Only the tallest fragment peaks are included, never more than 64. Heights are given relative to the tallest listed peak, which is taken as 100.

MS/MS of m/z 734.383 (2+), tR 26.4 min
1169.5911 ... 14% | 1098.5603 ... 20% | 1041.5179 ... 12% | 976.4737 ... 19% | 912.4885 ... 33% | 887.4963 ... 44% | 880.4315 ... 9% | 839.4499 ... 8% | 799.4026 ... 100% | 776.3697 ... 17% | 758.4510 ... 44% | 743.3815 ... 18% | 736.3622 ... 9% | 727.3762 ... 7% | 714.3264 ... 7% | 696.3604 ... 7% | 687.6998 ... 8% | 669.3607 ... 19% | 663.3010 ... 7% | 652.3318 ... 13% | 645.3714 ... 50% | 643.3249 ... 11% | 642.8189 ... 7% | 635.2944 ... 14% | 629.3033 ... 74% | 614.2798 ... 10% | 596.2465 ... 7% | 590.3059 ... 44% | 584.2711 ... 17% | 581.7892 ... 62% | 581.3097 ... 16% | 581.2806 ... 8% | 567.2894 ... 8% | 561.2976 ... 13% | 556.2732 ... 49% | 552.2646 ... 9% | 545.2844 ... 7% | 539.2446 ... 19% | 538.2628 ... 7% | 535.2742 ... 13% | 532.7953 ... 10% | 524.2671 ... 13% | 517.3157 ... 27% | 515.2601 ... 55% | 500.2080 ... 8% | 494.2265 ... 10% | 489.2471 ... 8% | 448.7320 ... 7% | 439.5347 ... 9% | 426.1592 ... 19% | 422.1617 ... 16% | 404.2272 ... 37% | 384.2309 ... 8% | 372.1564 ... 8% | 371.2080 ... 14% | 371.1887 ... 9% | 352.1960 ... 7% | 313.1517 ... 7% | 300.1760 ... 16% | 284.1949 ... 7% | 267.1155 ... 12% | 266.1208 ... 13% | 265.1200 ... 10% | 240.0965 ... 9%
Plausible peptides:
1. LANAGEIGINPDQR [0.99]
Modified residues: none; Calculated monoisotopic mass: 1466.7478 Da; Bond coverage: 7 of 13; Protein's organism: Brucella abortus; Order not shown by the fragments: L1-N3, G8-I9, P11-R14
Identified fragments:
284.1949  internal IGI
352.1960  b4-H2O
515.2601  y4
538.2628  b6-H2O
539.2446  b6-NH3
556.2732  b6
629.3033  y5
652.3318  b7-NH3
669.3607  b7
799.4026  y7
839.4499  b9
912.4885  y8
1041.5179  y9
1098.5603  y10
1169.5911  y11

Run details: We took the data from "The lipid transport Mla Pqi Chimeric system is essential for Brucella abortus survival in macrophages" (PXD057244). Species: Brucella abortus. Sample details: material: cell lysate; extract: Strep-tag affinity pull-down of MpcA (MagStrep XT beads). Peptides were generated by digestion with trypsin. The peptides were measured on timsTOF Pro.